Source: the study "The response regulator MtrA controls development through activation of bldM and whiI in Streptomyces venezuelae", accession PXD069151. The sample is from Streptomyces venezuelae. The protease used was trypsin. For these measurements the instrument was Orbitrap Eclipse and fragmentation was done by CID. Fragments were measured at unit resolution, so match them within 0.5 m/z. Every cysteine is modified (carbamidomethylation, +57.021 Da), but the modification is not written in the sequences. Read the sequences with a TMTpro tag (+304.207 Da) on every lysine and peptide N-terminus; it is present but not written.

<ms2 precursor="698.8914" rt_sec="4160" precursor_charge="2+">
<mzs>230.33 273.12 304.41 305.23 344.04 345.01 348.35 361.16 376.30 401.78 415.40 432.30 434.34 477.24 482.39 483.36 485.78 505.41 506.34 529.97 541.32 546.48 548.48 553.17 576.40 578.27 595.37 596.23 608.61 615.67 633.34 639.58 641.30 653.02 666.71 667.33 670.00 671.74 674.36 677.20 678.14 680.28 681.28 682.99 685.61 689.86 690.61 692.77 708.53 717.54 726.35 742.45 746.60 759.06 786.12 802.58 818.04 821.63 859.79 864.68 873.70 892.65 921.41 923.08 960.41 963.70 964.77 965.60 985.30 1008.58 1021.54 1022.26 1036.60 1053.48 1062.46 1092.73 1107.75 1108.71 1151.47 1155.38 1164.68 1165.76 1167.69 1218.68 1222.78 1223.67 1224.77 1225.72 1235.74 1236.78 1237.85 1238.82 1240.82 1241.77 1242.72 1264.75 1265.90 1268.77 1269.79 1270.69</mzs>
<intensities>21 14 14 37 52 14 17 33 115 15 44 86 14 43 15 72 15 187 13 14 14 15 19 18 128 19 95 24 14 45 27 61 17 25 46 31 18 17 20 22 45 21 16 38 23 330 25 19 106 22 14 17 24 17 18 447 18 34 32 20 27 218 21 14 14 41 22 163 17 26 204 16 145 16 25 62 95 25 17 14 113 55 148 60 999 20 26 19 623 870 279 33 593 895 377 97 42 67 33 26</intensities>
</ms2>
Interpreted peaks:
361.16,y3
432.30,y4
595.37,y5
708.53,y6
821.63,y7
892.65,y8
1021.54,y9
376.30,b1
505.41,b2
576.40,b3
802.58,b5
965.60,b6
1036.60,b7
1107.75,b8
1222.78,b9
689.86,prec-H2O 2+
506.34,b2 iso1
596.23,y5 iso1
1108.71,b8 iso1
1223.67,b9 iso1
Candidate: AEALLYAADR, probability 0.99
Error: -0.0 ppm; Explained intensity: 37%; Bonds covered: 9 of 9; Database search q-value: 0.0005; Protein: Thymidylate kinase (tmk, A0A5P2AV14); Position in protein: 579-588; Organism: Streptomyces venezuelae; Order not shown by the fragments: none